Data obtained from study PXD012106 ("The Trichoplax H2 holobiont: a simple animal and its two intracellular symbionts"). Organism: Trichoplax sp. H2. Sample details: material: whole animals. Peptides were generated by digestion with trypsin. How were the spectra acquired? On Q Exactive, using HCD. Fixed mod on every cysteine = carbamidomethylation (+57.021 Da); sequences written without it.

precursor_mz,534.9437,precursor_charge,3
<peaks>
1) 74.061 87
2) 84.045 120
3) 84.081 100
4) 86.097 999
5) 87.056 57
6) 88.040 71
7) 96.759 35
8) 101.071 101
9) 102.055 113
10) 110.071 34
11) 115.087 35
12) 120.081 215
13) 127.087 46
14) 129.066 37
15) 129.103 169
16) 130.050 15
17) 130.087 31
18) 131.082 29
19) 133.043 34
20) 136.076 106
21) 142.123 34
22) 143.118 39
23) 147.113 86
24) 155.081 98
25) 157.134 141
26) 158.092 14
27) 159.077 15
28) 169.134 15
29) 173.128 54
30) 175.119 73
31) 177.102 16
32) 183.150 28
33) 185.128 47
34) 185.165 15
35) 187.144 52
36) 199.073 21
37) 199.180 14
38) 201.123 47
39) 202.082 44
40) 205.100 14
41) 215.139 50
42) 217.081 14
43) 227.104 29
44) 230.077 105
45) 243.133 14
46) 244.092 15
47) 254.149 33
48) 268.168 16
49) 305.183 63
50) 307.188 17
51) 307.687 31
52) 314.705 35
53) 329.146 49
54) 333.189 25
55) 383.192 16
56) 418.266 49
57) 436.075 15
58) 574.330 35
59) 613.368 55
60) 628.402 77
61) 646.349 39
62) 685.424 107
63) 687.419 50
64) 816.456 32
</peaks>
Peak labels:
ion	m/z
y1	147.113
y1++	74.061
y3	305.183
y4	418.266
y6	628.402
y6++	314.705
y7	685.424
b2	230.077
b3	329.146
y1-H2O	129.103
y1-NH3	130.087
y2-NH3	201.123
a1	87.056
a2	202.082
int GP-CO	127.087
int SA-CO	131.082
int GP	155.081
int SA	159.077
int TI-CO	187.144
int TI	215.139
int IGP	268.168
K-NH3 immonium	84.081
L/I immonium	86.097
D immonium	88.040
C(cam) immonium	133.043
Best candidate: NDVACGSTIGPILSAK
Assignment confidence: 0.90
Modifications: only the fixed ones | Intensity explained: 59% | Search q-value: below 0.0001 | Source protein: Aspartyl aminopeptidase (TRIADDRAFT_37272, B3RME0) | Residues: 399-414 | Order not fixed by the main ion series: N1-D2, A4-I9, P11-I12, S14-A15